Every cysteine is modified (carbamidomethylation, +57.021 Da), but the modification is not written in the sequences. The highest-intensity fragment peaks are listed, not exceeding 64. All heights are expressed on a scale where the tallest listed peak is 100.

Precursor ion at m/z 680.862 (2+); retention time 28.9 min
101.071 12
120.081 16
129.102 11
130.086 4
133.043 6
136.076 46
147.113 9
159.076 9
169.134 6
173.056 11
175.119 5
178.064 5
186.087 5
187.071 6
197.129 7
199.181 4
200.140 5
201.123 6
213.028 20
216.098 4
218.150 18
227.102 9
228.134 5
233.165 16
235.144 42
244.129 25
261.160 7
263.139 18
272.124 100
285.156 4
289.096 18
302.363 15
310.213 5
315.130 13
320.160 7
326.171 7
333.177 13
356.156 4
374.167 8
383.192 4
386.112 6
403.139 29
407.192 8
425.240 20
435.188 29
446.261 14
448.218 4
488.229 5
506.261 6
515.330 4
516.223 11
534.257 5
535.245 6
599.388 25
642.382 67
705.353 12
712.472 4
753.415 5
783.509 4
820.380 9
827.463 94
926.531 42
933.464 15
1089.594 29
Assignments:
m/z 101.071: Q immonium
m/z 129.102: y1-H2O
m/z 130.086: y1-NH3
m/z 136.076: Y immonium
m/z 147.113: y1
m/z 169.134: PV-CO internal
m/z 173.056: b2
m/z 186.087: GQ internal
m/z 197.129: PV internal
m/z 200.140: y2-H2O
m/z 201.123: y2-NH3
m/z 218.150: y2
m/z 235.144: VY-CO internal
m/z 244.129: a3
m/z 263.139: VY internal
m/z 272.124: b3
m/z 285.156: VGQ internal
m/z 310.213: PVL internal
m/z 320.160: GVY internal
m/z 333.177: y3
m/z 407.192: a4
m/z 425.240: PVLD internal
m/z 435.188: b4
m/z 446.261: y4
m/z 506.261: a5
m/z 534.257: b5
m/z 642.382: y6
m/z 753.415: y7-NH3
m/z 827.463: y8
m/z 926.531: y9
m/z 1089.594: y10
Best hit: DGVYVGQPVLDAK - secure
Protein match: Cell shape-determining protein MreC (mreC, A0A0C9NKP6) | Species: Legionella pneumophila | Measured neutral mass: 1359.709 Da
Probably co-isolated: DAQILDGISGESR, charge 2, m/z 680.84; its peaks: y1 175.119, b2 187.071, b3 315.130, y4 448.218, y5 535.245, y7 705.353, y8 820.380, y9 933.464

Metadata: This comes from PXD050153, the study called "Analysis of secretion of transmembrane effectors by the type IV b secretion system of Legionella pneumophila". Sample from Legionella pneumophila. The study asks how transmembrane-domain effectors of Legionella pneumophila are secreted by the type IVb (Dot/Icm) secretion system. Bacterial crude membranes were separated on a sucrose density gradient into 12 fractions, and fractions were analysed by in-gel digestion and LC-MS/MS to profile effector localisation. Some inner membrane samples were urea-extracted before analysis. The protein sample was treated with trypsin for digestion. Run on Q Exactive, fragmented with HCD.